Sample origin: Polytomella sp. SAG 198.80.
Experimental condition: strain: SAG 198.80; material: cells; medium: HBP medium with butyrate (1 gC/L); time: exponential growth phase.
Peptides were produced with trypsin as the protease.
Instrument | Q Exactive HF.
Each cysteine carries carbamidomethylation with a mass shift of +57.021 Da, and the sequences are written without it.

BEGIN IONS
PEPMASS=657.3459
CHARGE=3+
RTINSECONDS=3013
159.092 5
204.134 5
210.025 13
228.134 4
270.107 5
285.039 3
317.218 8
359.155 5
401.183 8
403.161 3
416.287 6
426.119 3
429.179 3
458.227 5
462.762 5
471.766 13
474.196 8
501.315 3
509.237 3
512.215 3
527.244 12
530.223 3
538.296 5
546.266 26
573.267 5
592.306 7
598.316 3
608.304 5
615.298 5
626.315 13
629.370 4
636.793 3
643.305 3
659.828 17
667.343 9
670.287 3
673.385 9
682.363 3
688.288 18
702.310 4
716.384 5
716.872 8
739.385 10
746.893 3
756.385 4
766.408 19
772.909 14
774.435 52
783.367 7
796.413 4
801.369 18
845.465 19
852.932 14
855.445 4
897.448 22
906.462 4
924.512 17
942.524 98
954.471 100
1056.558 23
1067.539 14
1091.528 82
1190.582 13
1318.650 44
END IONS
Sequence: ASEWVDIINPATQEVLGK, probability 99%
PTMs: none; Monoisotopic mass: 1969.0157 Da; Mass error: +0.1 ppm; Cleavages seen: 12 of 17; Source protein: methylmalonate-semialdehyde dehydrogenase (CoA acylating) (PPAR00522_LOCUS416, A0A7S0UIT6); Order not fixed by the main ion series: A1-W4, Q13-E14, G17-K18
Marked peaks:
mz,ion
204.134,y2
317.218,y3
416.287,y4
673.385,y6
774.435,y7
845.465,y8
942.524,y9
471.766,y9²⁺
1056.558,y10
474.196,b4
573.267,b5
688.288,b6
801.369,b7
924.512,y9-H2O
462.762,y9-H2O²⁺
270.107,b3-H2O
670.287,b6-H2O
783.367,b7-H2O
359.155,int. TQE
401.183,int. WVD
403.161,int. SEW
458.227,int. TQEV
527.244,int. PATQE
530.223,int. EWVD
626.315,int. PATQEV
159.092,imm(W)